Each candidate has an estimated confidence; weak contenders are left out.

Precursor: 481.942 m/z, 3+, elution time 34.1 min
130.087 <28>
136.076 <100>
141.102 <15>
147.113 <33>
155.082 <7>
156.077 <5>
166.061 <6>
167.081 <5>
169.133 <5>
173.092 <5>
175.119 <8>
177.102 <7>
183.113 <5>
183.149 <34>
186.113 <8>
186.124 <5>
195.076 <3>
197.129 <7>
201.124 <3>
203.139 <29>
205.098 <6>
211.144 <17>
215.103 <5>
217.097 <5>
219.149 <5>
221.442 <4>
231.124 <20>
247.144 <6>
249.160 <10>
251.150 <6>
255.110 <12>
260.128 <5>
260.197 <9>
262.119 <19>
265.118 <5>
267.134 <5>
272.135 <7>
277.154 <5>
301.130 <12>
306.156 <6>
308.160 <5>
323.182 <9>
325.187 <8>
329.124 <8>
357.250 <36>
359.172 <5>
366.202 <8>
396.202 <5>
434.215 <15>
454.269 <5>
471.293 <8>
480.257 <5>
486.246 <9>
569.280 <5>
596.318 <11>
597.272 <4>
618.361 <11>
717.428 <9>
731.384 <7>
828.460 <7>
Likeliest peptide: [Carbamidomethyl]-KHYLQVFNPIK - medium / K[Carbamidomethyl]HYLQVFNPIK - very low
The fragments leave the site open.
Taxon: Equus caballus
Peak identities under the best match: 147.11 -> y1; 260.20 -> y2; 357.25 -> y3; 471.29 -> y4; 618.36 -> y5; 717.43 -> y6; 186.12 -> b1; 323.18 -> b2; 486.25 -> b3; 130.09 -> y1-NH3; 454.27 -> y4-NH3; 828.46 -> y7-NH3; 306.16 -> b2-NH3; 183.15 -> int(PI-CO); 211.14 -> int(PI); 219.15 -> int(VF-CO); 247.14 -> int(VF); 249.16 -> int(YL-CO); 262.12 -> int(FN); 277.15 -> int(YL); 301.13 -> int(HY); 325.19 -> int(NPI); 359.17 -> int(FNP); 136.08 -> immonium Y

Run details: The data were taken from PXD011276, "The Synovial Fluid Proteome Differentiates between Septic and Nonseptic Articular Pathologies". This sample is of Equus caballus origin. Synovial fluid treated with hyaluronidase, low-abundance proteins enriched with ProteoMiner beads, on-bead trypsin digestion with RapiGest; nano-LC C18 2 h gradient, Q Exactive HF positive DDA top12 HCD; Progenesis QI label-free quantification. Peptides were produced with trypsin as the protease.